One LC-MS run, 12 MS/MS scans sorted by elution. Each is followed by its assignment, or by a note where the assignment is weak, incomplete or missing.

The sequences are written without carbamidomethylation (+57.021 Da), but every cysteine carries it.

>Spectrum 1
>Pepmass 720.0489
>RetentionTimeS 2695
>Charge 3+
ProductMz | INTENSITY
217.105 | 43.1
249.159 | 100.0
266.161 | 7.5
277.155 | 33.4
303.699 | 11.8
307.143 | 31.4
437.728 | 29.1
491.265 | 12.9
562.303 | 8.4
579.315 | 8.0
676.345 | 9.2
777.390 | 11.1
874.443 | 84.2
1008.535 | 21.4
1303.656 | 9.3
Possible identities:
1. YILEAHKTAGSLPTNAALCK	0.90
Explained intensity: 80%
Protein match: Phosphoglucomutase (IGS65_002860, A0AAX1K4R5)
Residues: 335-354
Taxon: Streptococcus mutans
Residues whose order the peaks leave open: Y1-I2, L3-K7, T8-L12, A17-L18, C19-K20
Fragment assignments: a2+ at 249.159, HK internal at 266.161, b2+ at 277.155, y2+ at 307.143, y8++ at 437.728, y4+ at 491.265, y5+ at 562.303, y6+ at 676.345, y7+ at 777.390, y8+ at 874.443, y13+ at 1303.656

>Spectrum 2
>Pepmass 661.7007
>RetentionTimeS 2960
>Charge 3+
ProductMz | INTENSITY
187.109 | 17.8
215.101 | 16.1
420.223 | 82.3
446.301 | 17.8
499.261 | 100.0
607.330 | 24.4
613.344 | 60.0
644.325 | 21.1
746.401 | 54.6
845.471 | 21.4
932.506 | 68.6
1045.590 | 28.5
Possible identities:
1. RVENPKDVLSVGQDVTVK	0.90
Explained intensity: 79%
Protein match: 30S ribosomal protein S1 (rpsA, A0AAX1K3H4)
Residues: 315-332
Taxon: Streptococcus mutans
Residues whose order the peaks leave open: R1-N4, P5-D7, G12-D14, V15-K18
Fragment assignments: SV internal at 187.109, DV internal at 215.101, b7++ at 420.223, y4+ at 446.301, b4+ at 499.261, y7+ at 746.401, y8+ at 845.471, y9+ at 932.506, y10+ at 1045.590

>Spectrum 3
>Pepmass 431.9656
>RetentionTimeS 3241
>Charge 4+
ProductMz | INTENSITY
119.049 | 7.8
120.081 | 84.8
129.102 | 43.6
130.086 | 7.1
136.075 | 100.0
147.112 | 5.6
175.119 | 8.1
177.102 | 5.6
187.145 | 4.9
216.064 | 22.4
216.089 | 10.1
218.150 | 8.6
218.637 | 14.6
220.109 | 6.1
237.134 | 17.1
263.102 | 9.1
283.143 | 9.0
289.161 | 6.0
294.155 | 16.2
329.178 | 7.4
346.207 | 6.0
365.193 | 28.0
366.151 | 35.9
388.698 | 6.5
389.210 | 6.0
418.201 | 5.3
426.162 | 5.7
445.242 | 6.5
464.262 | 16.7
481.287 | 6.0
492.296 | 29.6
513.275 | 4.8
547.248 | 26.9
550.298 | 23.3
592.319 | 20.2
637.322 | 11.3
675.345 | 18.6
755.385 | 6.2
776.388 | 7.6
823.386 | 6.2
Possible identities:
1. VHGAVQYFDASGFQAK	0.99
Explained intensity: 62%
Residues whose order the peaks leave open: V1-H2, D9-A10, G12-F13
Fragment assignments: imm. F at 120.081, y1-H2O+ at 129.102, y1-NH3+ at 130.086, imm. Y at 136.075, y1+ at 147.112, y2+ at 218.150, b2+ at 237.134, FD internal at 263.102, b3+ at 294.155, y3-NH3+ at 329.178, y3+ at 346.207, b4+ at 365.193, b5+ at 464.262, y5+ at 550.298, b6+ at 592.319, y6+ at 637.322, b7+ at 755.385, y8+ at 823.386

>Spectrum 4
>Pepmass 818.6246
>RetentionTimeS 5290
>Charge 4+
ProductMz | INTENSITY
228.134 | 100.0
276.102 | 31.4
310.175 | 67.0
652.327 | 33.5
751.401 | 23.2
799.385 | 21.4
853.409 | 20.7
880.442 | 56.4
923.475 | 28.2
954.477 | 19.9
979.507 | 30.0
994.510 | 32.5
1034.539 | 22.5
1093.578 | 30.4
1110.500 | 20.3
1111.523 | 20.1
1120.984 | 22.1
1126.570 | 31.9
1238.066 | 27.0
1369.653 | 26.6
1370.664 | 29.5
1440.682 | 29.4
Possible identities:
1. GVAFGAM(ox)FPHSTDTMHQANEFVEVNDLYK	0.70
2. GVAFGAMFPHSTDTM(ox)HQANEFVEVNDLYK	0.15
The peaks do not settle the modification site.
Protein match: Dipeptidase PepV (pepV, A0AAX1K3M4)
Residues: 426-454
Taxon: Streptococcus mutans
Fragment assignments (top candidate): b3+ at 228.134, GAM(ox) internal at 276.102, y2+ at 310.175, y5+ at 652.327, y6+ at 751.401, y14++ at 853.409, y7+ at 880.442, y8+ at 979.507, y9+ at 1126.570, y21++ at 1238.066, y11+ at 1369.653, y11+ 13C at 1370.664, y12+ at 1440.682

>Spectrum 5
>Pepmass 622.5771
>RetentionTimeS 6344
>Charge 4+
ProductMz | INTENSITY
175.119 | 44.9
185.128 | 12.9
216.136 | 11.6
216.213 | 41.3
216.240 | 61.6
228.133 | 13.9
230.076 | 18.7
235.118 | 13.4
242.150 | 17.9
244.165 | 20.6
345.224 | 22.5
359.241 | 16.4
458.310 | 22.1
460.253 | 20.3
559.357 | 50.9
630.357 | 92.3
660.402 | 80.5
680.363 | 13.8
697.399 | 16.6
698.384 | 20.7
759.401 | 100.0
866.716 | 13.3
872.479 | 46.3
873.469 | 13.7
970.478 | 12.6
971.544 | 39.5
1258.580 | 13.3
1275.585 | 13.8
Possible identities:
1. KININNYNDDAIQVLEGLDAVR	0.90
Explained intensity: 56%
Protein match: DNA topoisomerase 4 subunit B (parE, A0AAX1K4A9)
Residues: 5-26
Taxon: Streptococcus mutans
Residues whose order the peaks leave open: K1-N6, Y7-A11, I12-Q13, G17-L18, A20-V21
Fragment assignments: y1+ at 175.119, AI internal at 185.128, IN internal at 228.133, ND internal at 230.076, IQ internal at 242.150, y3+ at 345.224, y4+ at 460.253, y6+ at 630.357, b6-NH3+ at 680.363, b6+ at 697.399, y7+ at 759.401, y8+ at 872.479, y9+ at 971.544, b11-NH3+ at 1258.580, b11+ at 1275.585

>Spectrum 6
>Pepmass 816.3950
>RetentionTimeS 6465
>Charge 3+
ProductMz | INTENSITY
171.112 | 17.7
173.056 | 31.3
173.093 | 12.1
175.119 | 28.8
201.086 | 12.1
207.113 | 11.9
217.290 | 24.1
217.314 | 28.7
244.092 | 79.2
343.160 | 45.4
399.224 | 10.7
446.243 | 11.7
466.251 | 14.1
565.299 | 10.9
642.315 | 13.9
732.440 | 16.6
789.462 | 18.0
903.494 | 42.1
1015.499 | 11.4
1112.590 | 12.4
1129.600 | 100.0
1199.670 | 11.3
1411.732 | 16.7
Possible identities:
1. DGAVVAEVSFNNDPENGPVFTLR	0.90
Explained intensity: 78%
Protein match: DUF1797 family protein (IGS65_005125, A0AAX1JZI2)
Residues: 29-51
Taxon: Streptococcus mutans
Residues whose order the peaks leave open: D1-G2, V5-E7, V8-D13, P14-E15, P18-L22
Fragment assignments: AV internal at 171.112, b2+ at 173.056, AE-CO internal at 173.093, y1+ at 175.119, AE internal at 201.086, b3+ at 244.092, b4+ at 343.160, VVAE internal at 399.224, y10++ at 565.299, b7+ at 642.315, y6+ at 732.440, y7+ at 789.462, y8+ at 903.494, y10-NH3+ at 1112.590, y10+ at 1129.600

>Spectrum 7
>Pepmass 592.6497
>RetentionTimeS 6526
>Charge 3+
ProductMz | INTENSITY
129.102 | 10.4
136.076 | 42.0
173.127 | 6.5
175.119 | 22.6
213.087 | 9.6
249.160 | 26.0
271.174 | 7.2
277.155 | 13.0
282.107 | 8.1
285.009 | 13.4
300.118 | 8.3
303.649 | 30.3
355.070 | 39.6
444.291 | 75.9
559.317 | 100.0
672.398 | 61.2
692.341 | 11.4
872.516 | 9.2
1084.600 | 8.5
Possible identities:
1. YLMGVGAPDSLIDGVIR	0.90
Explained intensity: 80%
Protein match: Queuine tRNA-ribosyltransferase (tgt, Q8DVZ3)
Residues: 248-264
Taxon: Streptococcus mutans
Residues whose order the peaks leave open: Y1-L2, M3-A7, P8-D9, S10-L11, G14-I16
Fragment assignments: imm. Y at 136.076, y1+ at 175.119, PD internal at 213.087, a2+ at 249.160, y2-NH3+ at 271.174, b2+ at 277.155, PDS-H2O internal at 282.107, PDS internal at 300.118, y4+ at 444.291, y5+ at 559.317, y6+ at 672.398, b7+ at 692.341, y8+ at 872.516, y10+ at 1084.600

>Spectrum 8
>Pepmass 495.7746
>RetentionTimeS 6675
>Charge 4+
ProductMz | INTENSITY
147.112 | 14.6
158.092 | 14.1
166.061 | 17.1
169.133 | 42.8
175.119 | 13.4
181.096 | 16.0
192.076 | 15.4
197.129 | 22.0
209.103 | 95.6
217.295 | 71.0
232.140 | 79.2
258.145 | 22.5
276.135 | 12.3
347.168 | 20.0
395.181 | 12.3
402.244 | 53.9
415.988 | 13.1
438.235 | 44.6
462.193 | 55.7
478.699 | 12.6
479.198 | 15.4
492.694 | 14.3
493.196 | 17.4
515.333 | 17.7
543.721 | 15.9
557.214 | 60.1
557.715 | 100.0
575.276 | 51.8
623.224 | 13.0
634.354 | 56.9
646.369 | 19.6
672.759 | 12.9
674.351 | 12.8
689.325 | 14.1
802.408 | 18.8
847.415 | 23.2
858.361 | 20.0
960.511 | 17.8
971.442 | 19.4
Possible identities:
1. VAYKGAAADIVFQMLGGIR	0.90
Explained intensity: 14%
Protein match: Inosine-5'-monophosphate dehydrogenase (guaB, A0AAX1K1D5)
Residues: 427-445
Taxon: Streptococcus mutans
Residues whose order the peaks leave open: V1-D9, V11-Q13, G16-I18
Fragment assignments: y1-NH3+ at 158.092, y1+ at 175.119, y4+ at 402.244, y5+ at 515.333, y6+ at 646.369, b9+ at 847.415, b10+ at 960.511
Probable second peptide in the scan: AHPDVMHMFLQVLDDGR (4+), giving b2+ at 209.103, y2+ at 232.140, y3+ at 347.168, y4+ at 462.193, y5+ at 575.276, y7+ at 802.408

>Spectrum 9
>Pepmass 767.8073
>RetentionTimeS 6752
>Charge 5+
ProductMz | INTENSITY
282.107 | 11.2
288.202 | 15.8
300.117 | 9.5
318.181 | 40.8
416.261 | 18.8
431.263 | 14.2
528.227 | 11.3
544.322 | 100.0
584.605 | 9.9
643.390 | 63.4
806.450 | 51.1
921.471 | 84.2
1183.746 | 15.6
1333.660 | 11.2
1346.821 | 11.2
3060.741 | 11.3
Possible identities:
1. GLFLLTTKPVLYVANVDEDKVADPDSIDYVQQIR	0.90
Explained intensity: 96%
Protein match: Ribosome-binding ATPase YchF (ychF, A0AAX1K1Y5)
Residues: 198-231
Taxon: Streptococcus mutans
Residues whose order the peaks leave open: G1-F3, L5-L11, V13-D23, P24-I27, I33-R34
Fragment assignments: PDS-H2O internal at 282.107, y2+ at 288.202, PDS internal at 300.117, b3+ at 318.181, y3+ at 416.261, b4+ at 431.263, PDSID internal at 528.227, y4+ at 544.322, y5+ at 643.390, y6+ at 806.450, y7+ at 921.471, b11+ at 1183.746, y11+ at 1333.660, b12+ at 1346.821

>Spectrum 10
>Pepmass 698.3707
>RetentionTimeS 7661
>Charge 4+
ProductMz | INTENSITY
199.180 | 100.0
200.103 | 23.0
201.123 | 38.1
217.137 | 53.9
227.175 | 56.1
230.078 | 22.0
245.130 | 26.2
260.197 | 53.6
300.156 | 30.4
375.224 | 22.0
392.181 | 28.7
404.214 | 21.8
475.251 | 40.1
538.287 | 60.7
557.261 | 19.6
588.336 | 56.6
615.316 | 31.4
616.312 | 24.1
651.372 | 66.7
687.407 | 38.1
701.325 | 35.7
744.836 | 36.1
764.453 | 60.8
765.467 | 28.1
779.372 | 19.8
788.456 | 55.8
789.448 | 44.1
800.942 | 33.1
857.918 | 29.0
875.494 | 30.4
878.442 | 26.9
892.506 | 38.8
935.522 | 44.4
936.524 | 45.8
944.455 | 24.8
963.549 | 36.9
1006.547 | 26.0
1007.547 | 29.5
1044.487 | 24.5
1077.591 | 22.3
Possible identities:
1. LISPPPHHDIYSIEDLAQLIYDLK	0.90
Explained intensity: 41%
Protein match: Glutamate synthase large subunit (gltB, A0AAX1K0V6)
Residues: 964-987
Taxon: Streptococcus mutans
Residues whose order the peaks leave open: S3-D15, L23-K24
Fragment assignments: a2+ at 199.180, b2+ at 227.175, y2+ at 260.197, DLA internal at 300.156, y3+ at 375.224, DIY internal at 392.181, y4+ at 538.287, y5+ at 651.372, y6+ at 764.453, b15++ at 857.918, y7-NH3+ at 875.494, y7+ at 892.506, y8+ at 963.549
Probable second peptide in the scan: MLADLAVNDAAAFTVLADAAK (3+), giving b2+ at 245.130, y4+ at 404.214, y5+ at 475.251, y6+ at 588.336, b6+ at 615.316, y7+ at 687.407, y9+ at 935.522, y11+ at 1077.591

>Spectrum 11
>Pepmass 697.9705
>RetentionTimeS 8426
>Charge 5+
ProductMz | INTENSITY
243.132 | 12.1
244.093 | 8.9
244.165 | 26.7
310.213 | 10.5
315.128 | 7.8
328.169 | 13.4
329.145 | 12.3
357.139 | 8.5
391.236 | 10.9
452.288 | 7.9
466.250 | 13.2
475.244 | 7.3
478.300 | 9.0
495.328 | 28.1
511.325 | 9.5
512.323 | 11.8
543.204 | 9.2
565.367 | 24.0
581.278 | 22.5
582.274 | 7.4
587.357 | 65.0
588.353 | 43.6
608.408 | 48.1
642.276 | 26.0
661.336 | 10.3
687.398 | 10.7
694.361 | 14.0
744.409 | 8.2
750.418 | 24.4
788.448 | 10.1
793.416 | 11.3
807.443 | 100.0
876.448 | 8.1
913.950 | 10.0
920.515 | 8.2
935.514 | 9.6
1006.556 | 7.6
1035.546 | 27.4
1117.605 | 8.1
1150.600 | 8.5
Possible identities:
1. AKVPVIPGSDGEVFTAQEALEIAQDIGYPVMLK	0.90
Explained intensity: 60%
Residues whose order the peaks leave open: A1-V5, P7-E12, V13-Q24, P29-V30, M31-K33
Fragment assignments: LE internal at 243.132, QD internal at 244.093, PVI internal at 310.213, AQD internal at 315.128, PVM internal at 328.169, AQE internal at 329.145, PGSD internal at 357.139, y3+ at 391.236, b5-NH3+ at 478.300, b5+ at 495.328, PGSDGE internal at 543.204, y5+ at 587.357, b6+ at 608.408, prec-H2O^5 at 694.361, y6+ at 750.418, y7+ at 807.443, y8+ at 920.515, y9+ at 1035.546, b22-H2O++ at 1117.605, b12+ at 1150.600

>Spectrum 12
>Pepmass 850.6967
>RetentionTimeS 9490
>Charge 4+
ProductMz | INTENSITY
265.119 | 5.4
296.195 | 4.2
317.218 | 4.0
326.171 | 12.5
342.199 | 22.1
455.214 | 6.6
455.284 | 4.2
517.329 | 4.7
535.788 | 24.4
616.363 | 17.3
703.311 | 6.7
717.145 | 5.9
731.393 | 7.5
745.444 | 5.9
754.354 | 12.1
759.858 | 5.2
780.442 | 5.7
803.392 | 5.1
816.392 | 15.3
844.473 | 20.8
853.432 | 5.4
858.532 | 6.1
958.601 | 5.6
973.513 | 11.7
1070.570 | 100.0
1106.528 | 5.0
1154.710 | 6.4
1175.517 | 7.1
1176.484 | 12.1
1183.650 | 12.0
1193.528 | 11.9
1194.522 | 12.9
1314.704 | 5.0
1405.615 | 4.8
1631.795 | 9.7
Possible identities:
1. EALSKYEEENPDLIILDLMLPELDGLEVAK	0.90
Explained intensity: 82%
Protein match: Transcriptional regulatory protein WalR (covR, Q93MY4)
Residues: 36-65
Taxon: Streptococcus mutans
Residues whose order the peaks leave open: E1-N10, P11-D12, I15-L18, G25-E27, V28-K30
Fragment assignments: y3+ at 317.218, PDL internal at 326.171, DLI internal at 342.199, PELD internal at 455.214, DLII internal at 455.284, y10++ at 535.788, y6+ at 616.363, b12++ at 703.311, y7+ at 731.393, b13++ at 759.858, b7-H2O+ at 803.392, b14++ at 816.392, y8+ at 844.473, y9+ at 973.513, y10+ at 1070.570, b10-H2O+ at 1175.517, b10-NH3+ at 1176.484, y11+ at 1183.650, b10+ at 1193.528, b10+ 13C at 1194.522, y12+ at 1314.704, b12+ at 1405.615, b14+ at 1631.795

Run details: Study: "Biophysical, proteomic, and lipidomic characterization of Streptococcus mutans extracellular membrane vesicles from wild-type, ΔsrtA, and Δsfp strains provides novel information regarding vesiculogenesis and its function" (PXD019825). The sample material stems from Streptococcus mutans serotype C. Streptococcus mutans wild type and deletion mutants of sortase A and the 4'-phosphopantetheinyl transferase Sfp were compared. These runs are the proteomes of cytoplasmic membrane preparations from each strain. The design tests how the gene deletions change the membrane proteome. Experimental condition: material: cytoplasmic membrane; medium: Terleckyj defined medium; genotype: srtA deletion. Proteins were subjected to digestion with trypsin. The data come from Q Exactive HF.